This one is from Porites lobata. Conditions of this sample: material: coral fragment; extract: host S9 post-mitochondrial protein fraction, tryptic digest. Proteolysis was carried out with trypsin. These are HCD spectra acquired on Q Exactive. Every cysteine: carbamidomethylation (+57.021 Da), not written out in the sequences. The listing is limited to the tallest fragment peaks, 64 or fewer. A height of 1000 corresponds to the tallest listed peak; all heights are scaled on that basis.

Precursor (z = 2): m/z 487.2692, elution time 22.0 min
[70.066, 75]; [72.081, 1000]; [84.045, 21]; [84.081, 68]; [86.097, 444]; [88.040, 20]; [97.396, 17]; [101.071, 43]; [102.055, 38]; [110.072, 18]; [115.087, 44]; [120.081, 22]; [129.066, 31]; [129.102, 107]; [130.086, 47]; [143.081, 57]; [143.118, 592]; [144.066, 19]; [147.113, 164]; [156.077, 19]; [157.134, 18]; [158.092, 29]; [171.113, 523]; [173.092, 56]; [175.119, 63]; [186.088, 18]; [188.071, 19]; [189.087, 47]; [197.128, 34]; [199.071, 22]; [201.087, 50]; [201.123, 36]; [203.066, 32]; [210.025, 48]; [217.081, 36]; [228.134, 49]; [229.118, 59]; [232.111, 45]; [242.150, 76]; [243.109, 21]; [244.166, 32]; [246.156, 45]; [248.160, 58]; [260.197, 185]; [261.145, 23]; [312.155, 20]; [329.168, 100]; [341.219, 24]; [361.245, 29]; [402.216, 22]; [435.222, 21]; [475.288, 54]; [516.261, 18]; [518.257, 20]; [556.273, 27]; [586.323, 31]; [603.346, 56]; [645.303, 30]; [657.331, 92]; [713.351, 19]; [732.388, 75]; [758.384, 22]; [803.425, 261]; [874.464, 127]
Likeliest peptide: VAAEQNLTK [99%]
Modified residues: none
Precursor mass error: -0.2 ppm
Precursor neutral mass: 972.524 Da
Stretches of unproven order: none
Interpreted peaks:
72.081 imm(V)
84.045 imm(E-18)
84.081 imm(K-17)
86.097 imm(L/I)
101.071 imm(Q)
102.055 imm(E)
115.087 int AA-28
129.102 y1-18
130.086 y1-17
143.081 int AA
143.118 a2
147.113 y1
171.113 b2
173.092 int AE-28
201.087 int AE
228.134 int NL
242.150 b3
243.109 int QN
248.160 y2
361.245 y3
402.216 y7^2
475.288 y4
586.323 y5-17
603.346 y5
732.388 y6
803.425 y7
874.464 y8